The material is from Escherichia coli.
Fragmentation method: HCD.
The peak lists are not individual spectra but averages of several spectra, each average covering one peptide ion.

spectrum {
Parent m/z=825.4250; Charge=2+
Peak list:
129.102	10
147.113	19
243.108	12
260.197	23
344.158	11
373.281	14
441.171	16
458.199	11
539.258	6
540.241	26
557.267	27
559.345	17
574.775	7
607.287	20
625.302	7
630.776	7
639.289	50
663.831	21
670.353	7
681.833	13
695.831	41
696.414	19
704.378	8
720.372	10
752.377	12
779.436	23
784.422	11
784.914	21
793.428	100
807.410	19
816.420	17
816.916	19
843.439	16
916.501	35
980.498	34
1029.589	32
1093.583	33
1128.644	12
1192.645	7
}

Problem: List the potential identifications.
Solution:
#1 AGNTNVIHM(+15.99)HGELLK (secure, 99%)

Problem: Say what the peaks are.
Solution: y1 at 147.113, y2 at 260.197, y3 at 373.281, y5 at 559.345, y7 at 843.439, y8 at 980.498, y9 at 1093.583, y10 at 1192.645, y12²⁺ at 704.378, b3 at 243.108, b4 at 344.158, b5 at 458.199, b6 at 557.267, b7 at 670.353, b8 at 807.410, b12²⁺ at 639.289, b13²⁺ at 695.831, b14²⁺ at 752.377, y1-H2O at 129.102, y7-CH4SO at 779.436, y8-CH4SO at 916.501, y9-CH4SO at 1029.589, y10-CH4SO at 1128.644, b5-NH3 at 441.171, b6-H2O at 539.258, b6-NH3 at 540.241, b12-NH3²⁺ at 630.776, p-CH4SO²⁺ at 793.428, p-H2O²⁺ at 816.420, p-NH3²⁺ at 816.916

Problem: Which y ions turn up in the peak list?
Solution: y1, y2, y3, y5, y7, y8, y9, y10 and y12.